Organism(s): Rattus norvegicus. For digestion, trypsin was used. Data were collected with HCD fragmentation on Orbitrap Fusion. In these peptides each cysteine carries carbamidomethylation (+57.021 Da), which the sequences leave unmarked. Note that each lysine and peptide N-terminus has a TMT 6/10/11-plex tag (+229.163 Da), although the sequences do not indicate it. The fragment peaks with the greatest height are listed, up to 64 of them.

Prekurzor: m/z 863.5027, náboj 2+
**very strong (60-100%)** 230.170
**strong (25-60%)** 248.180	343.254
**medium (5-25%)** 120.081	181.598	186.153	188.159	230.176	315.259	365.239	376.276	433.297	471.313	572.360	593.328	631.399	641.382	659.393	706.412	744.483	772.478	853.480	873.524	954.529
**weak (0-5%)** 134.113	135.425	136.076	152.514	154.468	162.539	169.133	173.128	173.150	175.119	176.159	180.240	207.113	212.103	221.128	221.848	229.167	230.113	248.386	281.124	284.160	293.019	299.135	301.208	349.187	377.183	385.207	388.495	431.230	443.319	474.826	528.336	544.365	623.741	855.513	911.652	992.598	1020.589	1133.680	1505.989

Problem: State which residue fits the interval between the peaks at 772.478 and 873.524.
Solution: Measured gap 101.046 versus residue mass 101.048: a match to threonine (T).

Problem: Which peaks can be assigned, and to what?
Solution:
- y1 +K, 376.276
- y2 +G, 433.297
- y3 +C, 593.328
- y4 +L, 706.412
- y5 +F, 853.480
- y6 +T, 954.529
- b1 +I, 343.254
- b2 +Q, 471.313
- b3 +T, 572.360
- b4 +S, 659.393
- b5 +I, 772.478
- b6 +T, 873.524
- b7 +F, 1020.589
- b8 +L, 1133.680
- b4-H2O, 641.382
- b6-H2O, 855.513
- a1, 315.259
- a2, 443.319
- a3, 544.365
- a4, 631.399
- a5, 744.483
- a7, 992.598
- internal QT-H2O, 212.103
- internal QT, 230.113
- imm F, 120.081
- cleaved tag, 230.170

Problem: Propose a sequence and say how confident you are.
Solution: IQTSITFLCGK (0.99)

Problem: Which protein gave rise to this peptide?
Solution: Cation-independent mannose-6-phosphate receptor (Igf2r, G3V824), residues 119 to 129.